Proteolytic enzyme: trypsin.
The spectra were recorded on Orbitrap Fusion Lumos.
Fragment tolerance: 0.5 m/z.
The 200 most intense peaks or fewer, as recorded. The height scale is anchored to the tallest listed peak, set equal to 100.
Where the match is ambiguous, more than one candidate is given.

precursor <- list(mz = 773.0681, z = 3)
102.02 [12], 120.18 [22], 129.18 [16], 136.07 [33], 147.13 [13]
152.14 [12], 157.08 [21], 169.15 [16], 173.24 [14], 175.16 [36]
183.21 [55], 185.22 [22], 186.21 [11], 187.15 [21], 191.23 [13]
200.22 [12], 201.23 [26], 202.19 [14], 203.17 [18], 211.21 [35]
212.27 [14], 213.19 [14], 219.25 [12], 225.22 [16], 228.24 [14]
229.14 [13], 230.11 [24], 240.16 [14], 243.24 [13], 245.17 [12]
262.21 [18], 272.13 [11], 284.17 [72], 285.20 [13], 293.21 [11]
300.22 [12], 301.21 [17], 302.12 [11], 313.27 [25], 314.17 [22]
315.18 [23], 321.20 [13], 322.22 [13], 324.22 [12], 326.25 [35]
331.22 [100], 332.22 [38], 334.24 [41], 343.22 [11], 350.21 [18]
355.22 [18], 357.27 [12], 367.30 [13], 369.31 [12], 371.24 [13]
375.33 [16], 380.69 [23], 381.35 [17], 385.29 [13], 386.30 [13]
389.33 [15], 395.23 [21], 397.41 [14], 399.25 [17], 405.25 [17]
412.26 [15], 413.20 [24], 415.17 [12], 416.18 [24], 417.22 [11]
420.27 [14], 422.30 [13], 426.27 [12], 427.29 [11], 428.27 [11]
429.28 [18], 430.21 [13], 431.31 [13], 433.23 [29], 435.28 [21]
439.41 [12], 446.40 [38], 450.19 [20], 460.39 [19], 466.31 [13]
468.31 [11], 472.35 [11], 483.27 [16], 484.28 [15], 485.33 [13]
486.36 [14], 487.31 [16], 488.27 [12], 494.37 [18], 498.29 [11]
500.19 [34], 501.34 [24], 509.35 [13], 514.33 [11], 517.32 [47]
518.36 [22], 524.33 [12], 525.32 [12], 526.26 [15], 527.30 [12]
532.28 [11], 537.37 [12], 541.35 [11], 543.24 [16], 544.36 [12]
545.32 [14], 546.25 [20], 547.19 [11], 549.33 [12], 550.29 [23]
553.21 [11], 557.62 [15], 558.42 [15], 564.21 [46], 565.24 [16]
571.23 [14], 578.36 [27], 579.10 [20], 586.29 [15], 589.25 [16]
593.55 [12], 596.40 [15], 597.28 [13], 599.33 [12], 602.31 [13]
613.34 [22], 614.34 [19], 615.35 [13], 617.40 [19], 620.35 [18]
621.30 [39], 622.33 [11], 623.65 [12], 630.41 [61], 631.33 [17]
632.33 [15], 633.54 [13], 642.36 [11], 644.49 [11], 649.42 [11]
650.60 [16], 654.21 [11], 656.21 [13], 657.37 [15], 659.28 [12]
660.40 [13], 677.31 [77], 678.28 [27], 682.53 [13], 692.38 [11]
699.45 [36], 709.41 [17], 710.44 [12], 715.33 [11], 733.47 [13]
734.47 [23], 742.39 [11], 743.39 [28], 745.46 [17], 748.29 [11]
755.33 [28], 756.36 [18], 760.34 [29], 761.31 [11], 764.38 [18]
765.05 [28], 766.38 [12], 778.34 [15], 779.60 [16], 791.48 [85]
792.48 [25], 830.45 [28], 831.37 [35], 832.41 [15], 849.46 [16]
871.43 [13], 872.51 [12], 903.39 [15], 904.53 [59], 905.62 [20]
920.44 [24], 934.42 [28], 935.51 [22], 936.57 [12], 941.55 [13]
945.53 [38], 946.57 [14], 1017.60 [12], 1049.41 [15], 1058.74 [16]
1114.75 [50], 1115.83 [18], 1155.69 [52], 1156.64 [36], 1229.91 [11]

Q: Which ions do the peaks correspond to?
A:
175.16: y1
322.22: y2
435.28: y3
550.29: y4
621.30: y5
734.47: y6
791.48: y7
904.53: y8
1017.60: y9
1114.75: y10
699.45: y13²⁺
321.20: b2
450.19: b3
564.21: b4
677.31: b5
778.34: b6
920.44: b8
602.31: b11²⁺
546.25: b4-H2O
659.28: b5-H2O
760.34: b6-H2O
831.37: b7-H2O
120.18: F immonium
565.24: b4 M+1
622.33: y5 M+1
678.28: b5 M+1
905.62: y8 M+1
1115.83: y10 M+1

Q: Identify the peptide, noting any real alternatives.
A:
1. (ac)-MFENITAAPADPILGLADLFR, probability 0.99

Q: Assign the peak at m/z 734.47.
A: m/z: 734.47 | Ion: y6 | Description: the last 6 residues (LADLFR), charge 1+

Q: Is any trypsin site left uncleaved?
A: There are none.